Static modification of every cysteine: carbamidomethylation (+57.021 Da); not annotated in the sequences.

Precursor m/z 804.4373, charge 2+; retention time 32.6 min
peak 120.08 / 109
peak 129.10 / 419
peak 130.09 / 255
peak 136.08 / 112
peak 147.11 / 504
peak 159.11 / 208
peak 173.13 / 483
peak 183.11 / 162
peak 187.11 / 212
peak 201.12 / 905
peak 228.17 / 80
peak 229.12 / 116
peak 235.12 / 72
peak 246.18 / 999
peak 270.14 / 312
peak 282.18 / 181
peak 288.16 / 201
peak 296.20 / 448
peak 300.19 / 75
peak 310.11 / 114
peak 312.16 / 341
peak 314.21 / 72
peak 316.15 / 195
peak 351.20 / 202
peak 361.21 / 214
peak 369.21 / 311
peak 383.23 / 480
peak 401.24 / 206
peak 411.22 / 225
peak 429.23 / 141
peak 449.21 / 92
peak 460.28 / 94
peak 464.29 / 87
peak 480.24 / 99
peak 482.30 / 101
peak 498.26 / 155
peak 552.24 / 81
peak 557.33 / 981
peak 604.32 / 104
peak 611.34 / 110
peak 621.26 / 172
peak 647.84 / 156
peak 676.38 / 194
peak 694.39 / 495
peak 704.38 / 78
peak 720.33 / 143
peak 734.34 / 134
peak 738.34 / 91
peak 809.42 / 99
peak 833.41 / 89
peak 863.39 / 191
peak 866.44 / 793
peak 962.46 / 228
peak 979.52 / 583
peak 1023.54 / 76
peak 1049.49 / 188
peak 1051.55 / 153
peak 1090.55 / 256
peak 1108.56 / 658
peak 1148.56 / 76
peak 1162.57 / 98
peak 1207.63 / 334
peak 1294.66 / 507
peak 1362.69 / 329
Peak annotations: 129.10: y1-H2O | 130.09: y1-NH3 | 147.11: y1 | 159.11: internal SV-CO | 173.13: a2 | 183.11: b2-H2O | 187.11: internal SV | 201.12: b2 | 228.17: y2-H2O | 229.12: internal VE | 235.12: internal HP | 246.18: y2 | 270.14: internal SLS-H2O | 282.18: internal LSV-H2O | 288.16: internal SLS | 296.20: b3-H2O | 300.19: internal LSV | 310.11: internal GDH | 312.16: internal PVD | 314.21: b3 | 316.15: internal SVE | 361.21: y3 | 383.23: b4-H2O | 401.24: b4 | 411.22: internal PVDV | 429.23: internal LSVE | 449.21: internal DHPV | 460.28: y4 | 482.30: b5-H2O | 557.33: y5 | 604.32: y11²⁺ | 611.34: b6-H2O | 647.84: y12²⁺ | 676.38: y6-H2O | 694.39: y6 | 704.38: y13²⁺ | 809.42: y7 | 866.44: y8 | 979.52: y9 | 1023.54: a10 | 1051.55: b10 | 1090.55: y10-H2O | 1108.56: y10 | 1207.63: y11 | 1294.66: y12 | 1362.69: b13
Plausible peptides: {"LSLSVELGDHPVDVK": "99%"}
Mods: none
Theoretical neutral mass: 1606.8566 Da
Precursor mass error: +2.1 ppm
Matched intensity: 84%
Backbone bonds with an ion: 13 of 14
Measured neutral mass: 1606.860 Da

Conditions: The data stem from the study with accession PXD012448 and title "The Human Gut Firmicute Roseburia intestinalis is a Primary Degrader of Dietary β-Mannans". Sampled organism(s): Roseburia intestinalis L1-82. Sample conditions: strain: L1-82; genome: PRJNA30005; medium: YCFA with 0.5% acetylated galactoglucomannan; time: mid-exponential phase. Peptides were produced with trypsin as the protease. Fragment spectra were generated by HCD and measured on Q Exactive.